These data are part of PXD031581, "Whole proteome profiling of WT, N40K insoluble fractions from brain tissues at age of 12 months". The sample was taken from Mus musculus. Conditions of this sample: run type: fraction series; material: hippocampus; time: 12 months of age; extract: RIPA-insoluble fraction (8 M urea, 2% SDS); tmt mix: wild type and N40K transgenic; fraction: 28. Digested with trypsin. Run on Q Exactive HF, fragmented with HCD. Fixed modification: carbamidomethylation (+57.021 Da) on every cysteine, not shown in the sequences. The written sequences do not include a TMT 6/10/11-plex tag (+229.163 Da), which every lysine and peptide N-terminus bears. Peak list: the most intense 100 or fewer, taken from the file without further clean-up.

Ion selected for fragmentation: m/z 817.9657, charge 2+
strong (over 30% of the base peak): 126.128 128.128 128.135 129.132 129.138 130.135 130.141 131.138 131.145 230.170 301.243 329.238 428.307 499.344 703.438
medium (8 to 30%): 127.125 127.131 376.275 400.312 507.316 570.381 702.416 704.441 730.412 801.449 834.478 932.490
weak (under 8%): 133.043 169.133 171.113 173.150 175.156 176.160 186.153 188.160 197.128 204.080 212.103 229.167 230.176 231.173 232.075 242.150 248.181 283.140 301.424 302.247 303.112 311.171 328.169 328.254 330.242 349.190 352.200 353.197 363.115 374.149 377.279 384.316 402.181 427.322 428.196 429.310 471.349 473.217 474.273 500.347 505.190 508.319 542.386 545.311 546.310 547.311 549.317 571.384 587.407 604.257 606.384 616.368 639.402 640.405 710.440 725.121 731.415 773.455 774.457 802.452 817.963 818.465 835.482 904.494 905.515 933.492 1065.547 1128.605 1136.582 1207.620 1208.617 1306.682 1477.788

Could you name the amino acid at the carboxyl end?
Lysine, symbol K.

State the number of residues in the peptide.
It contains 11 residues.

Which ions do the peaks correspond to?
intact tag 230.170, b1 329.238, reporter ion 126.128, y4 703.438, reporter ion 131.138, reporter ion 129.132, reporter ion 128.135, b2 428.307, reporter ion 128.128, reporter ion 130.135, reporter ion 130.141, reporter ion 129.138, a1 301.243, b3 499.344, reporter ion 131.145, reporter ion 127.131, b6 801.449, y1 376.275, y2 507.316, reporter ion 127.125, b5 730.412, b4 570.381, b7 932.490, y4 iso1 704.441, y5 834.478, a5 702.416, a2 400.312, int. AAC 303.112, b5 iso1 731.415, b6 iso1 802.452, int. PV 197.128, int. AACA 374.149, a6 773.455, b1 iso1 330.242, intact tag iso1 231.173, y8 1136.582, b7 iso1 933.492, a3 471.349, b3 iso1 500.347, y6 905.515, int. AC 232.075, y3 606.384, y7 1065.547, int. PV-CO 169.133, int. MPV 328.169, b4 iso1 571.384, b2 iso1 429.310, y9 1207.620, y2 iso1 508.319, precursor++ 817.963, int. CAM 363.115, a4 542.386, a7 904.494, y1 iso1 377.279, int. VAAC 402.181, imm. C(cam) 133.043, y5 iso1 835.482, precursor++ iso1 818.465, y10 1306.682, a1 iso1 302.247, int. VA 171.113, int. VAA 242.150, b9 1128.605, int. AC-CO 204.080, y9 iso1 1208.617, a6 iso1 774.457

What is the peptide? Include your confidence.
VVAACAMPVMK (99%)

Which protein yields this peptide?
NADH-ubiquinone oxidoreductase 75 kDa subunit, mitochondrial (Ndufs1, Q91VD9), residues 88 to 98.

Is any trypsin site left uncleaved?
It has none.